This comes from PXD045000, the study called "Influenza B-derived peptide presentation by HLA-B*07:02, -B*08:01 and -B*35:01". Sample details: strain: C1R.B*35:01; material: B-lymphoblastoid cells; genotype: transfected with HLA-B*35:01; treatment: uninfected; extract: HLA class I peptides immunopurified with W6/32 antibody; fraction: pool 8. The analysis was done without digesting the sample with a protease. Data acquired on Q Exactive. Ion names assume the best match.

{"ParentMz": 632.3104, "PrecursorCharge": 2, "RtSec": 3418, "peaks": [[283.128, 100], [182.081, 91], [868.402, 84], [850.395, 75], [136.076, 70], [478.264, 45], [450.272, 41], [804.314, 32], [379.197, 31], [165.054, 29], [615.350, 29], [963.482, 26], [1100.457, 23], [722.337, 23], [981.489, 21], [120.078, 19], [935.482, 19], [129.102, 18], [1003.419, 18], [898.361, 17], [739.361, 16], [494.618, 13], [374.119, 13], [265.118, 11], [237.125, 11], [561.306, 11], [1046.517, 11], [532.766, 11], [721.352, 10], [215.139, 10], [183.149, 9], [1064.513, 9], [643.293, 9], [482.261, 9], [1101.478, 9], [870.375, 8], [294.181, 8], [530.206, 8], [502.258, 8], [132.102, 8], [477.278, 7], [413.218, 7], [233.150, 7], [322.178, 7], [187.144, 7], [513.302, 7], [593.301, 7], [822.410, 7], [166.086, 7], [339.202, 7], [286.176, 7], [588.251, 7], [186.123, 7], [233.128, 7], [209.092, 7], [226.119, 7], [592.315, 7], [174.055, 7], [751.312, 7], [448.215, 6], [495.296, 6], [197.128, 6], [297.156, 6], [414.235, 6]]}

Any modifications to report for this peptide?
No modification to report.

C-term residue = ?
Tyrosine (Y).

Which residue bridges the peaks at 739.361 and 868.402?
Peak-to-peak difference 129.041; matches glutamate (E), residue mass 129.043.

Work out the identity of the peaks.
182.081 = y1 +Y; 283.128 = y2 +T; 226.119 = b2 +QP; 339.202 = b3 +I; 495.296 = b5 +GV; 739.361 = b7 +DE; 868.402 = b8 +E; 981.489 = b9 +I; 265.118 = y2-H2O; 751.312 = y6-H2O; 209.092 = b2-NH3; 322.178 = b3-NH3; 379.197 = b4-NH3; 477.278 = b5-H2O; 478.264 = b5-NH3; 721.352 = b7-H2O; 722.337 = b7-NH3; 850.395 = b8-H2O; 963.482 = b9-H2O; 187.144 = int. IT-CO; 197.128 = int. IT-H2O; 215.139 = int. IT; 374.119 = int. DEE; 482.261 = int. PIGVD; 136.076 = imm Y

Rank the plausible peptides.
- QPIGVDEEITY, 99%

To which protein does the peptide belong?
Histone-lysine N-methyltransferase SETD1A (SETD1A, O15047), residues 1672 to 1682.

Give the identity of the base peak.
At m/z 283.128 the ion is y2, which denotes the last 2 residues (TY), charge 1+.

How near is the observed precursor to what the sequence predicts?
That is an error of +2.5 ppm, since the calculated m/z is 632.3088.